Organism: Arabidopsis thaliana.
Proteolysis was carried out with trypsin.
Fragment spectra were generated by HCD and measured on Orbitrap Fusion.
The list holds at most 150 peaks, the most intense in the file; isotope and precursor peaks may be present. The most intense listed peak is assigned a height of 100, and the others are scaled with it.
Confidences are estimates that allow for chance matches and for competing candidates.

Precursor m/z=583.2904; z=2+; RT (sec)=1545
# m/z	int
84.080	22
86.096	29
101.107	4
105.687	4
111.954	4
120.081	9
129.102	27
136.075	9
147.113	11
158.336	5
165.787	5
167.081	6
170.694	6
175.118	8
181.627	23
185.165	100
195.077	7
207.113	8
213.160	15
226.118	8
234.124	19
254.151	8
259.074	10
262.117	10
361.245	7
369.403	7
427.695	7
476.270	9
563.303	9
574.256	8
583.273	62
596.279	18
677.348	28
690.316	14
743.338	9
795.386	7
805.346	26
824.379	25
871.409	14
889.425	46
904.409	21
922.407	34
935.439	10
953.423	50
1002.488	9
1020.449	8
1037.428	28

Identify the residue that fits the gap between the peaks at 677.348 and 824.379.
The interval measures 147.031 and matches methionine (M) with oxidation, residue mass 147.035.

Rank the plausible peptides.
1. VIEM[Oxidation]NSDLTK, confident, 99%

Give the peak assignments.
84.080 Imm-K-NH3, 86.096 Imm-L/I, 101.107 Imm-K, 129.102 y1-H2O, 147.113 y1, 185.165 a2, 213.160 b2, 361.245 y3, 476.270 y4, 563.303 y5, 677.348 y6, 690.316 b6, 805.346 b7, 824.379 y7, 889.425 y8-CH4SO, 953.423 y8

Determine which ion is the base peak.
The peak at m/z 185.165 is the ion a2, which here means the first 2 residues (VI), charge 1+, minus CO.

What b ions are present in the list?
b2, b6 and b7.